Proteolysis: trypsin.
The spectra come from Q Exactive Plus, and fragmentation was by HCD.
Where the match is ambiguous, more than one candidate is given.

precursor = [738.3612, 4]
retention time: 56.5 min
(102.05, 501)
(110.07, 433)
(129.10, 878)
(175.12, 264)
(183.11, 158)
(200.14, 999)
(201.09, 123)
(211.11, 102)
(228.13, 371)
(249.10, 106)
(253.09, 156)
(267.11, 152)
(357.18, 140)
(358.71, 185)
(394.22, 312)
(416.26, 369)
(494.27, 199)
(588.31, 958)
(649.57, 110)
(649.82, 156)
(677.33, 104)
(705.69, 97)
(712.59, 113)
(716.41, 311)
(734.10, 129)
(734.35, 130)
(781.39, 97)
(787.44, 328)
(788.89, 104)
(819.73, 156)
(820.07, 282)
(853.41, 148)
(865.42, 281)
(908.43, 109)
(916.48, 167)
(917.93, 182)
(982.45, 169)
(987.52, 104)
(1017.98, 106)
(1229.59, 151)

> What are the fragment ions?
175.12 y1; 416.26 y3; 787.44 y7; 394.22 y7(2+); 916.48 y8; 987.52 y9; 494.27 y9(2+); 781.39 y20(3+); 819.73 y21(3+); 865.42 y22(3+); 908.43 y23(3+); 228.13 b2; 357.18 b3; 788.89 b13(2+); 853.41 b14(2+); 917.93 b15(2+); 982.45 b16(2+); 1017.98 b17(2+); 211.11 b2-NH3; 200.14 a2; 734.10 prec-NH3(4+); 201.09 int EA; 249.10 int EH-H2O; 253.09 int HD; 267.11 int EH; 102.05 immonium E; 110.07 immonium H; 734.35 prec-NH3(4+) 13C; 820.07 y21(3+) 13C

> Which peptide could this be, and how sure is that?
NLEHDLDNLREQVEEEAEGKADLQR
Confidence: near certain

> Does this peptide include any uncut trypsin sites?
Yes, 2; the enzyme did not cut after R10 and K20.